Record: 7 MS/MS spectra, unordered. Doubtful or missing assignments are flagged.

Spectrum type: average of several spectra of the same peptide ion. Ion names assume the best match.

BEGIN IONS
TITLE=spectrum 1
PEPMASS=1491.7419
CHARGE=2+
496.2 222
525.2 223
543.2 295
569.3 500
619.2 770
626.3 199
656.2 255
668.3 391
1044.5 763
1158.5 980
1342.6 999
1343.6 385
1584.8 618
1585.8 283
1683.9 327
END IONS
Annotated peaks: 619.2 -> y5+; 1044.5 -> y8+ +FMF; 1158.5 -> y9+ +N; 1342.6 -> y11+ +AL; 1584.8 -> y13+ +LE; 1683.9 -> y14+ +V; 626.3 -> b7-H2O+; 1343.6 -> y11+ 13C; 1585.8 -> y13+ 13C
Top candidate: VLGSLSSSPDQDIVLEALNFMFTDEVR
Assignment confidence: weak, 60%
Other possibilities: something else, weak, 40%

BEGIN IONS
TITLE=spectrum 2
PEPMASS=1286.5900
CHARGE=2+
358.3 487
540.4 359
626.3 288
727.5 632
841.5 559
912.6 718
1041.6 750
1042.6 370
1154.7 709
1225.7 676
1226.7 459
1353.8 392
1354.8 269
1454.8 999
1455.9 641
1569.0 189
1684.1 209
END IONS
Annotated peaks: 358.3 -> y3+ +NPK; 727.5 -> y7+; 841.5 -> y8+ +N; 912.6 -> y9+ +A; 1041.6 -> y10+ +E; 1154.7 -> y11+ +L; 1225.7 -> y12+ +A; 1353.8 -> y13+ +Q; 1454.8 -> y14+ +T; 626.3 -> b5+; 1042.6 -> y10+ 13C; 1226.7 -> y12+ 13C; 1354.8 -> y13+ 13C; 1455.9 -> y14+ 13C
Top candidate: TMDMM(ox)YTDITQALEANGIQANPK
Assignment confidence: very weak, 35%
Other possibilities: TMDM(ox)MYTDITQALEANGIQANPK, very weak, 30%; TM(ox)DMMYTDITQALEANGIQANPK, very weak, 25%
These differ only in where the modification sits.

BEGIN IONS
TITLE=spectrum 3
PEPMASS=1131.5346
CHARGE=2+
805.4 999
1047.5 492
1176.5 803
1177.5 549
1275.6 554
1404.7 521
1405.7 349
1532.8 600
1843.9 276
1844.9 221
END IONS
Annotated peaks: 805.4 -> y7+; 1047.5 -> y9+ +EL; 1176.5 -> y10+ +E; 1275.6 -> y11+ +V; 1404.7 -> y12+ +E; 1532.8 -> y13+ +Q; 1843.9 -> y16+ +PDV; 1177.5 -> y10+ 13C; 1405.7 -> y12+ 13C; 1844.9 -> y16+ 13C
Top candidate: SETTPDVQEVEELGLTEETR
Assignment confidence: strong, 90%
Chemical formula: C93H152N24O41 | Theoretical neutral mass: 2261.0547 Da | Bond coverage: 7 of 19

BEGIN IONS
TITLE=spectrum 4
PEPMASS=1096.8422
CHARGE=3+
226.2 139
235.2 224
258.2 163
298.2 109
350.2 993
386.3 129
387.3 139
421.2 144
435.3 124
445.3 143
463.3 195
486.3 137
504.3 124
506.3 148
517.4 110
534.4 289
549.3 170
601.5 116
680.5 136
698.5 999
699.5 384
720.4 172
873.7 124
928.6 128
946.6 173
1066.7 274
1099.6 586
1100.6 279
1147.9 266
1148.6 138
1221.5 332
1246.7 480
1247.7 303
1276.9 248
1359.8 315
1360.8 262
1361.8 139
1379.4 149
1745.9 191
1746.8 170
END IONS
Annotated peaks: 601.5 -> y6+; 698.5 -> y7+ +P; 1099.6 -> y11+; 1246.7 -> y12+ +F; 1359.8 -> y13+ +L; 1745.9 -> y17+; 873.7 -> y17++; 1147.9 -> y22++; 1221.5 -> y23++ +F; 235.2 -> b2+ +SF; 350.2 -> b3+ +D; 463.3 -> b4+ +L; 534.4 -> b5+ +A; 720.4 -> b6+ +W; 226.2 -> y2-H2O+; 445.3 -> b4-H2O+; 435.3 -> a4+; 506.3 -> a5+; 680.5 -> y7-H2O+ or y13++; 699.5 -> y7+ 13C; 1100.6 -> y11+ 13C; 1247.7 -> y12+ 13C; 1360.8 -> y13+ 13C; 1746.8 -> y17+ 13C
Top candidate: SFDLAWQFYGDNVGDDVLFGDNDPASAKPK
Assignment confidence: strong, 90%
Chemical formula: C149H210N36O49 | Theoretical neutral mass: 3287.5047 Da | Bond coverage: 13 of 29

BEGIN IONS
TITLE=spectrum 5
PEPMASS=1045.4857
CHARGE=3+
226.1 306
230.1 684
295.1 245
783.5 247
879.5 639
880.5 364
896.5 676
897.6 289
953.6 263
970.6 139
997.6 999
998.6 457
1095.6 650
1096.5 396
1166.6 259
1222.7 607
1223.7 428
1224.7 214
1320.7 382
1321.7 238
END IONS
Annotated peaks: 879.5 -> y8+; 1095.6 -> y10+ +SE; 1320.7 -> y12+ +PQ; 783.5 -> b7+; 896.5 -> b8+ +I; 997.6 -> b9+ +T; 1222.7 -> b12+ +PAG; 880.5 -> y8+ 13C; 897.6 -> b8+ 13C; 998.6 -> b9+ 13C; 1096.5 -> y10+ 13C; 1321.7 -> y12+ 13C
Top candidate: TDVDRPVITPAGPSGPSS(ph)PQSEAGESNVFR
Assignment confidence: moderate, 65%
Other possibilities: TDVDRPVITPAGPS(ph)GPSSPQSEAGESNVFR, very weak, 10%; TDVDRPVITPAGPSGPS(ph)SPQSEAGESNVFR, very weak, 10%
These differ only in where the modification sits.

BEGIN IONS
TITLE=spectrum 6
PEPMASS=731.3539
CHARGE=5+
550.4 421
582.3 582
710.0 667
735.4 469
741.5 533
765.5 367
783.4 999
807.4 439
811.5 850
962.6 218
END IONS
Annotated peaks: 735.4 -> y7+; 582.3 -> b6+; 811.5 -> b9+ +TGA; 962.6 -> b19-H3PO4++
Top candidate: RGEAPATGAPPT(ph)PQ(deam)AHHQHHHPAAPTIAVSDSSLK
Assignment confidence: very weak, 25%
Other possibilities: RGEAPATGAPPT(ph)PQAHHQ(deam)HHHPAAPTIAVSDSSLK, very weak, 25%; something else, weak, 50%
These differ only in where the modification sits.

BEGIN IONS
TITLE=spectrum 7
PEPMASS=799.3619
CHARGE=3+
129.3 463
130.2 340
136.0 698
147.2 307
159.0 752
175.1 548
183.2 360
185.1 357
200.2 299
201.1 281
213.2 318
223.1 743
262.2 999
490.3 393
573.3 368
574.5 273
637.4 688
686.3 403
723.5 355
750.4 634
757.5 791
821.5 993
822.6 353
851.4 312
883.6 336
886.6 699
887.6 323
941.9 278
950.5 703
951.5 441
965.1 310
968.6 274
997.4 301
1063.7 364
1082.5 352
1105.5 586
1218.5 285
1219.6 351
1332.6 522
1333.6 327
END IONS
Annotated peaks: 175.1 -> y1+ +R; 262.2 -> y2+ +S; 490.3 -> y4+ +LD; 637.4 -> y5+ +M(ox); 750.4 -> y6+ +I; 821.5 -> y7+ +A; 950.5 -> y8+ +E; 1063.7 -> y9+ +L; 851.4 -> y15++; 1105.5 -> b9+; 1218.5 -> b10+ +L; 223.1 -> a2+; 136.0 -> immonium Y; 159.0 -> immonium W; 822.6 -> y7+ 13C; 951.5 -> y8+ 13C
Top candidate: SYWEEHSGELN(deam)LEAIM(ox)LDSR
Assignment confidence: very strong, 99%
Chemical formula: C103H154N26O38S | Theoretical neutral mass: 2395.0638 Da | Bond coverage: 11 of 19

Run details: The sample was taken from Zea mays. The data were collected using HCD fragmentation. Fragments were measured at unit resolution, so match them within 0.5 m/z.